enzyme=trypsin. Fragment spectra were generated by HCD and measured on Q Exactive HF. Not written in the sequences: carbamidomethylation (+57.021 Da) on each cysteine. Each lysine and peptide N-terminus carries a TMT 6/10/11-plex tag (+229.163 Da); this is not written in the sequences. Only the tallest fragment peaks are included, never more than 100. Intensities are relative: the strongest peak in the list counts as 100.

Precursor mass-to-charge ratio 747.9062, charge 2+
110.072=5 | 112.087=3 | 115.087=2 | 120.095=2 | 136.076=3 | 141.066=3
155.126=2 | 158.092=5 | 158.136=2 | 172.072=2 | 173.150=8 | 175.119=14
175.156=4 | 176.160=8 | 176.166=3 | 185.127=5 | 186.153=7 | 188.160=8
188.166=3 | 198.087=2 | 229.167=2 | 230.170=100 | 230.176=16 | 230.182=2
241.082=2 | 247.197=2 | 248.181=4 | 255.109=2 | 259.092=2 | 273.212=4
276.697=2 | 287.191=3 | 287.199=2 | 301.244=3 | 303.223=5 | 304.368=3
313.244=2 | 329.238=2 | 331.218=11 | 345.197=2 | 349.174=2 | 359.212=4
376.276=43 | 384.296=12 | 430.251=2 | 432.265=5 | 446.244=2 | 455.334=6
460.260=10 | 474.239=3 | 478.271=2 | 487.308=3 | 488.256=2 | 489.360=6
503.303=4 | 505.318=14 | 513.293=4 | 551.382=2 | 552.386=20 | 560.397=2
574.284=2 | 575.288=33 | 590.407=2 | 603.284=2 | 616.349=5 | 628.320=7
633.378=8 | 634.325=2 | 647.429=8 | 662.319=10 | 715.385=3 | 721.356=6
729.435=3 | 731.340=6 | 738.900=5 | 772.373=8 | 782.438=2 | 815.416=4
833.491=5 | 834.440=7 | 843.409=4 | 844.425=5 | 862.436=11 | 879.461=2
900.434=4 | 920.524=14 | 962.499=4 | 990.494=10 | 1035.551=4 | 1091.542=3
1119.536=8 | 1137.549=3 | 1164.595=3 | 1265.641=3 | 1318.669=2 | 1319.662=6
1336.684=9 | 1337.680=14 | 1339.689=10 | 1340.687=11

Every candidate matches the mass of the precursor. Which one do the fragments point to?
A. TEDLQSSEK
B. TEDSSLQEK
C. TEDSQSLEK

Choice B, TEDSSLQEK. b and y ion matches: 10 for A, 14 for B and 12 for C.

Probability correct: 99%
Identified fragments: cleaved tag = 230.170, a1 = 303.223, b1 = 331.218, y1 = 376.276, a2 = 432.265, b2 = 460.260, y2-H2O = 487.308, y2 = 505.318, y8-NH3++ = 574.284, b3 = 575.288, y3-NH3 = 616.349, y3 = 633.378, a4 = 634.325, b4 = 662.319, y4-NH3 = 729.435, b5-H2O = 731.340, p-H2O++ = 738.900, y5 = 833.491, a6 = 834.440, b6-H2O = 844.425, b6 = 862.436, y6 = 920.524, a7 = 962.499, b7 = 990.494, y7 = 1035.551, a8 = 1091.542, b8 = 1119.536, y8 = 1164.595